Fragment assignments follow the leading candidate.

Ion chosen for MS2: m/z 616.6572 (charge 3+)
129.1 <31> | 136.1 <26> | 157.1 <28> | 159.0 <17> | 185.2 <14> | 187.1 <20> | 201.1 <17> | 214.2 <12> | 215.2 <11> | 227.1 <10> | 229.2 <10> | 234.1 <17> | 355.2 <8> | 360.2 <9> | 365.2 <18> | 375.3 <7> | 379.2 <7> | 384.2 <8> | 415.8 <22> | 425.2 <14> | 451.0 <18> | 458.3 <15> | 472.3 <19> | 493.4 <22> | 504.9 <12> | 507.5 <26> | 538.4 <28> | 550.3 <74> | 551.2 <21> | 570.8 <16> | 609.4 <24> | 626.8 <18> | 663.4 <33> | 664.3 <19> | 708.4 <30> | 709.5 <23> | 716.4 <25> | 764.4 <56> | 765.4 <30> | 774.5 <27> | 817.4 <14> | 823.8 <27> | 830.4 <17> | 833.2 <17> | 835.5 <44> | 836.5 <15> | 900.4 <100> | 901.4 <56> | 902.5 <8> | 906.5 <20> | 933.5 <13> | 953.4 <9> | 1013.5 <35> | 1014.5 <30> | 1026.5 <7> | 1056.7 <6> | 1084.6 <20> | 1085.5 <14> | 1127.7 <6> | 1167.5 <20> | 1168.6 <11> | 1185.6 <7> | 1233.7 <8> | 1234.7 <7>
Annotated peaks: 234.1: y2 | 365.2: y3 | 550.3: y5 | 663.4: y6 | 764.4: y7 | 835.5: y8 | 185.2: b2 | 900.4: b8 | 451.0: b8^2 | 1013.5: b9 | 507.5: b9^2 | 1084.6: b10 | 1185.6: b11 | 129.1: y1-18 | 157.1: a2 | 1056.7: a10 | 551.2: y5 isotope | 765.4: y7 isotope | 836.5: y8 isotope | 901.4: b8 isotope | 1085.5: b10 isotope
Best match: AISRLDEDLATLGQMSK
Confidence in the match: 99%
Runners-up: n/a
PTMs: none; Elemental formula: C77H134N22O28S; Monoisotopic mass: 1846.9459 Da; Share of listed intensity explained: 49%; Backbone bonds with an ion: 8 of 16; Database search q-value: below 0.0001; Protein: Rho guanine nucleotide exchange factor 17 (Arhgef17, Q80U35); Protein positions: 1369-1385; Measured neutral mass: 1846.950 Da

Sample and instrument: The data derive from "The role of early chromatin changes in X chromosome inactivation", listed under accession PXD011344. Source organism: Mus musculus. The sample: strain: TX1072 female embryonic stem cell line or derived clone; material: embryonic stem cell nuclear extract; extract: anti-FLAG immunoprecipitation, on-bead digest. Proteins were subjected to digestion with trypsin. Instrument = Orbitrap Fusion; fragmentation = HCD. Fragment m/z values are accurate only to about 0.5.